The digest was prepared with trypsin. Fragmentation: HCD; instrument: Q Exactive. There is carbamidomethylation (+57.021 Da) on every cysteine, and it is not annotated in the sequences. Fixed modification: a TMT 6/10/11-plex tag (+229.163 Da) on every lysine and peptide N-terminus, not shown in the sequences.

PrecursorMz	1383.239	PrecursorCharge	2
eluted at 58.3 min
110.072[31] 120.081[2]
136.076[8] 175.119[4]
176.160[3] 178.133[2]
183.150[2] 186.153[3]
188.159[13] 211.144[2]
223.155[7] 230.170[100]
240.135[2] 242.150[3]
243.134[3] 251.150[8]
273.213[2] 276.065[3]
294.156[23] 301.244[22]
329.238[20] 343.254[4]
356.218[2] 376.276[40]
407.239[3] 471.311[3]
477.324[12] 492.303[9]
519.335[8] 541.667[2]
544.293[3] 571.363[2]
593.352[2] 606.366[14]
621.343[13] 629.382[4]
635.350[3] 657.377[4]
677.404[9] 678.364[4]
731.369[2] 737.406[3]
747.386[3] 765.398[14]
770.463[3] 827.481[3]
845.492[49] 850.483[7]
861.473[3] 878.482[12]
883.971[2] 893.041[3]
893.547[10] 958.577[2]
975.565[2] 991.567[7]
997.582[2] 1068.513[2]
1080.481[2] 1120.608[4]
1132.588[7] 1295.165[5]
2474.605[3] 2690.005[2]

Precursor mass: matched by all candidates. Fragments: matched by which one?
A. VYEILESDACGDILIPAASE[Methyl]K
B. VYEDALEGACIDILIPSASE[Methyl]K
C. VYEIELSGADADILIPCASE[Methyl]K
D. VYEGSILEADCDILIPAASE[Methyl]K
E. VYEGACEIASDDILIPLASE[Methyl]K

Answer: D

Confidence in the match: strong
Ions assigned: 376.276 y1 | 519.335 y2 | 606.366 y3 | 677.404 y4 | 845.492 y6 | 958.577 y7 | 329.238 b1 | 492.303 b2 | 621.343 b3 | 678.364 b4 | 765.398 b5 | 878.482 b6 | 991.567 b7 | 1120.608 b8 | 827.481 y6-H2O | 747.386 b5-H2O | 301.244 a1 | 593.352 a3 | 737.406 a5 | 850.483 a6 | 183.150 IP-CO internal | 211.144 IP internal | 240.135 PAA internal | 243.134 LE internal | 276.065 DC internal | 356.218 ILE internal | 136.076 Y immonium | 230.170 intact tag